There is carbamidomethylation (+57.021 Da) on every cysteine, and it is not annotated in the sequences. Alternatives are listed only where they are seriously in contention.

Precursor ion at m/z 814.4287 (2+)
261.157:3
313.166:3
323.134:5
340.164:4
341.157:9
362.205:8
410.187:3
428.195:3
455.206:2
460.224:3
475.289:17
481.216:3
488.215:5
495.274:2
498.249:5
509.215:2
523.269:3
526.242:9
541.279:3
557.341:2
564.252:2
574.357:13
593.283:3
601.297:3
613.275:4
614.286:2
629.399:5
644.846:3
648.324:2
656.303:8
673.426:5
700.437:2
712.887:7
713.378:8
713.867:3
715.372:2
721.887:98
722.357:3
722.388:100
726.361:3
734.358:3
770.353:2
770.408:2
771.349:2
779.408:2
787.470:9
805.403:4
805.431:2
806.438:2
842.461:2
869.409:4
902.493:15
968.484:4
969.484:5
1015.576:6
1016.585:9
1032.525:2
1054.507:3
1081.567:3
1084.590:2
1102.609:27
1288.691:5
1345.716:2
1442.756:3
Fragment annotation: 261.16 (y2 +NK), 362.21 (y3 +T), 475.29 (y4 +L), 574.36 (y5 +V), 673.43 (y6 +V), 787.47 (y7 +N), 902.49 (y8 +D), 1015.58 (y9 +L), 1102.61 (y10 +S), 1288.69 (y11 +W), 644.85 (y11^2), 1345.72 (y12 +G), 1442.76 (y13 +P), 721.89 (y13^2), 340.16 (b4), 526.24 (b5 +W), 613.28 (b6 +S), 726.36 (b7 +L), 1054.51 (b10 +DNV), 712.89 (y13-H2O^2), 713.38 (y13-NH3^2), 323.13 (b4-NH3), 509.22 (b5-NH3), 498.25 (a5), 805.43 (precursor-H2O^2), 428.20 (internal PGWS), 455.21 (internal NPGW), 541.28 (internal PGWSL), 656.30 (internal PGWSLD), 722.39 (y13^2 iso1)
Peptide matches: {"ANPGWSLDNVVLTNK": "99%"}
Elemental formula: C72H114N20O23
Monoisotopic mass: 1626.8366 Da
Backbone bonds with an ion: 12 of 14
Order not fixed by the main ion series: A1-N2, N14-K15

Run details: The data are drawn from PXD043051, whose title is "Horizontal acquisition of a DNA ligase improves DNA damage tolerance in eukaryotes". Material from Adineta vaga was analysed. The sample: material: whole animal soluble protein extract. The proteins were cleaved with trypsin. The experiment used timsTOF Pro as its mass spectrometer.